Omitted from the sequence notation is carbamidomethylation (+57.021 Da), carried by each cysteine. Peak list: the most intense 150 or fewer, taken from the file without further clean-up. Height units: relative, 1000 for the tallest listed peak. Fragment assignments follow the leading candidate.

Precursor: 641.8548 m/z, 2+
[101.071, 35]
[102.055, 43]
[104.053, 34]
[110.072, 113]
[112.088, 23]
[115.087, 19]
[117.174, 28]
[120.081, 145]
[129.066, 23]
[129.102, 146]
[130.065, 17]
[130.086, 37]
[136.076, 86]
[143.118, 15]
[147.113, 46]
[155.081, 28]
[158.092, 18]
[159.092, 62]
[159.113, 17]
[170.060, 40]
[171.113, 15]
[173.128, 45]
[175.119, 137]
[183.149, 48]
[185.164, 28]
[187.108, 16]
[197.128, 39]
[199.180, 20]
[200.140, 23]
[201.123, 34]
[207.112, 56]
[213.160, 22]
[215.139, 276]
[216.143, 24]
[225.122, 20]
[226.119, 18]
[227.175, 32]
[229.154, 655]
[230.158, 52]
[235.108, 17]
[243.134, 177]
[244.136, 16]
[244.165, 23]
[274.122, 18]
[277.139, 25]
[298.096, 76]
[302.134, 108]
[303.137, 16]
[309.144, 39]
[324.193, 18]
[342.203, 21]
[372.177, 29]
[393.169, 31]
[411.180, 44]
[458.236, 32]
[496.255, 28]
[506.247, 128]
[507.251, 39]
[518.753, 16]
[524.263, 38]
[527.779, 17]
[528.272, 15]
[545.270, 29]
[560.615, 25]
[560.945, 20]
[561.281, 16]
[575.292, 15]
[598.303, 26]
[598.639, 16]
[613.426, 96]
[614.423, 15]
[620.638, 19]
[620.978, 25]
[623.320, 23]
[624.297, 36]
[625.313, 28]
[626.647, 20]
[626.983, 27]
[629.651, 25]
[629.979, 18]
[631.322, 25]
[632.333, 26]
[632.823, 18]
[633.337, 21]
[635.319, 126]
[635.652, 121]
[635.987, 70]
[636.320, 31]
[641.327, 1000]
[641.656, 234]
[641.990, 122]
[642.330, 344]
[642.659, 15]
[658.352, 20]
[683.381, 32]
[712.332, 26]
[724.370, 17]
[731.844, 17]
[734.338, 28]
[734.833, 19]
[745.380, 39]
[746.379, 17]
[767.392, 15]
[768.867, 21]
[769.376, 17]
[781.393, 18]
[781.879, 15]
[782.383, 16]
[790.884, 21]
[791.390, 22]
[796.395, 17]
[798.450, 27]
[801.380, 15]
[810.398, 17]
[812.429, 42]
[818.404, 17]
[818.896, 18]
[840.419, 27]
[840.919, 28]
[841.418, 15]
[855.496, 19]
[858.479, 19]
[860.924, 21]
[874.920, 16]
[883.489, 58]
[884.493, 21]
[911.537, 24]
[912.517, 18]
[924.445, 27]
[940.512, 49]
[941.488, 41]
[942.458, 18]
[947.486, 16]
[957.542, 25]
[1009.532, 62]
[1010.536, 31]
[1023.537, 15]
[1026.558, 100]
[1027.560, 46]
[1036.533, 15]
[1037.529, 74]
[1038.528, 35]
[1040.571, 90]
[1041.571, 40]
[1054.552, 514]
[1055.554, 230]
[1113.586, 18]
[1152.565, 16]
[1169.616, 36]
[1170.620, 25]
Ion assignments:
imm(E)	102.055
imm(R-NH3)	112.088
a_2	215.139
a_2 13C	216.143
b_2-H2O	225.122
y_2	229.154
y_2 13C	230.158
b_2	243.134
b_2 13C	244.136
b_3	372.177
b_9^2	527.779
y_6-NH3	625.313
y_7	798.450
a_7	855.496
b_7	883.489
b_7 13C	884.493
y_8	911.537
a_8	912.517
b_8	940.512
y_9-NH3	1023.537
a_9	1026.558
a_9 13C	1027.560
b_9-H2O	1036.533
b_9-NH3	1037.529
b_9-NH3 13C	1038.528
y_9	1040.571
y_9 13C	1041.571
b_9	1054.552
b_9 13C	1055.554
y_10	1169.616
y_10 13C	1170.620
Rank 1: IEEIRLEGNPI
Confidence in the match: high
Other candidates: none in contention
Modifications: none | Chemical formula: C56H95N15O19 | Cleavages seen: 7 of 10 | Source protein: Mimecan (OGN, P20774) | Position in protein: 267-277 | Species: Homo sapiens | Measured neutral mass: 1281.695 Da | Peptide ends: one end was not made by the enzyme

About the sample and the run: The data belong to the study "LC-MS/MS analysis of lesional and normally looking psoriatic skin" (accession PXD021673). The material is from Homo sapiens. Sample conditions: material: healthy skin; clinical group: healthy volunteer. Enzymatic digestion was performed using trypsin. The measurements used Q Exactive as the mass spectrometer and HCD for fragmentation.